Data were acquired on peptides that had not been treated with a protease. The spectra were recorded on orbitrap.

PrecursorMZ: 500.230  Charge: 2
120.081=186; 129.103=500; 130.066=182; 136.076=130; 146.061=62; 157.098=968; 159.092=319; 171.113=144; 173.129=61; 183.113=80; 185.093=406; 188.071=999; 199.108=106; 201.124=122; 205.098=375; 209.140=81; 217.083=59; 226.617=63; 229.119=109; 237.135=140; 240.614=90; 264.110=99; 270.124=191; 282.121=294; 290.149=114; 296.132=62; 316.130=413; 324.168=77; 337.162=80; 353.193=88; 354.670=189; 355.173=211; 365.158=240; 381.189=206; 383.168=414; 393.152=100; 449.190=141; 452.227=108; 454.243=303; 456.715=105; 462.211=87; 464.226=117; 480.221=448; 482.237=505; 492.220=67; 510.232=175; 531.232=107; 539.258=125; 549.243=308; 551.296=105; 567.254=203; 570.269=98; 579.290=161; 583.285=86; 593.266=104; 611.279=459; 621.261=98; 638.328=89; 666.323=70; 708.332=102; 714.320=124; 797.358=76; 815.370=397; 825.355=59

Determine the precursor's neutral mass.
Mass (neutral) 998.445 Da, computed as (m/z − 1.00728) × 2.

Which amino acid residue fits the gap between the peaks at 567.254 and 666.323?
The gap is 99.069, which matches valine (V), residue mass 99.068.

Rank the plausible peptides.
SPTGSHVEW (confident)

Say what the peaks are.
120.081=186 ?; 129.103=500 ?; 130.066=182 ?; 136.076=130 ?; 146.061=62 ?; 157.098=968 a2; 159.092=319 imm. W; 171.113=144 ?; 173.129=61 ?; 183.113=80 ?; 185.093=406 b2; 188.071=999 ?; 199.108=106 ?; 201.124=122 ?; 205.098=375 y1; 209.140=81 ?; 217.083=59 ?; 226.617=63 ?; 229.119=109 ?; 237.135=140 ?; 240.614=90 ?; 264.110=99 internal-GSH-H2O; 270.124=191 ?; 282.121=294 internal-GSH; 290.149=114 ?; 296.132=62 ?; 316.130=413 y2-H2O; 324.168=77 internal-SHV; 337.162=80 ?; 353.193=88 ?; 354.670=189 ?; 355.173=211 ?; 365.158=240 ?; 381.189=206 internal-GSHV; 383.168=414 internal-TGSH; 393.152=100 ?; 449.190=141 ?; 452.227=108 ?; 454.243=303 ?; 456.715=105 y8++; 462.211=87 ?; 464.226=117 ?; 480.221=448 internal-PTGSH; 482.237=505 ?; 492.220=67 ?; 510.232=175 ?; 531.232=107 ?; 539.258=125 a6; 549.243=308 b6-H2O; 551.296=105 ?; 567.254=203 b6; 570.269=98 y4; 579.290=161 internal-PTGSHV; 583.285=86 ?; 593.266=104 ?; 611.279=459 ?; 621.261=98 ?; 638.328=89 a7; 666.323=70 b7; 708.332=102 ?; 714.320=124 y6; 797.358=76 y7-H2O; 815.370=397 y7; 825.355=59 ?

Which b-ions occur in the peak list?
b2, b6 and b7.

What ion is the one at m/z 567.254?
m/z 567.254 is identified as b6, representing the first 6 residues (SPTGSH), charge 1+.